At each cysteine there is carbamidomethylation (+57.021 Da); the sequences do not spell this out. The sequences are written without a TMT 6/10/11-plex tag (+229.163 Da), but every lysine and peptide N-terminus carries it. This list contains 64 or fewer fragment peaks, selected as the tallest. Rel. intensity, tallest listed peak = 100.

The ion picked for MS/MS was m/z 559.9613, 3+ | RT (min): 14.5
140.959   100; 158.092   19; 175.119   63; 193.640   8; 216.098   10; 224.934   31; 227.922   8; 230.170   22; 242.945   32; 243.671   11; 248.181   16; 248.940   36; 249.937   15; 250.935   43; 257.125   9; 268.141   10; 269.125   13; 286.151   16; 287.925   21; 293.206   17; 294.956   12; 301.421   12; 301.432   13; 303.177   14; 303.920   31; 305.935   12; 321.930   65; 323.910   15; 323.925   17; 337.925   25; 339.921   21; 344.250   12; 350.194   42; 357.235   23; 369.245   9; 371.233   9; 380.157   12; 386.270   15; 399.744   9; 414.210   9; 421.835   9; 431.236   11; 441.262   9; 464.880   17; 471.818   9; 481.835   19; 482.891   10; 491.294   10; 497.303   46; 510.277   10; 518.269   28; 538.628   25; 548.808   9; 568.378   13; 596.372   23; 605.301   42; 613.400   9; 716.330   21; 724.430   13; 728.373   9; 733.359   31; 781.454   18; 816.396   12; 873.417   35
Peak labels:
ion	m/z
y1 +R	175.119
y2 +Q	303.177
y3 +Q	431.236
y4 +S	518.269
y5 +S	605.301
y6 +Q	733.359
b1 +R	386.270
b1^2	193.640
b3 +QV	613.400
b4^2 +Q	371.233
b5^2 +G	399.744
y1-NH3	158.092
y2-NH3	286.151
y3-NH3	414.210
y6-NH3	716.330
y7-CH4SO	816.396
y8-CH4SO	873.417
b2-NH3	497.303
b3-NH3	596.372
b4-NH3	724.430
b5-NH3	781.454
prec-CH4SO^3	538.628
cleaved tag	230.170
Peptide matches:
- RQVQGM(ox)QSSQQR, probability 0.99
Mods: oxidation on M6
Precursor mass error: +2.5 ppm
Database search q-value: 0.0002
Source protein: V-type proton ATPase subunit G 2 (Atp6v1g2, Q9WTT4)

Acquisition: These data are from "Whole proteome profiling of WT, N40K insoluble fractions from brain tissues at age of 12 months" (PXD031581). The sample derives from Mus musculus. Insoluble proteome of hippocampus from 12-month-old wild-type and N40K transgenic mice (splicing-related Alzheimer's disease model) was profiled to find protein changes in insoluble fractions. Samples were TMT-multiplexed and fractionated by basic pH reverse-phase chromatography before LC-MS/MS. Experimental condition: run type: fraction series; material: hippocampus; time: 12 months of age; extract: RIPA-insoluble fraction (8 M urea, 2% SDS); tmt mix: wild type and N40K transgenic; fraction: 30. Digestion of the proteins employed trypsin. Fragmentation: HCD; instrument: Q Exactive HF.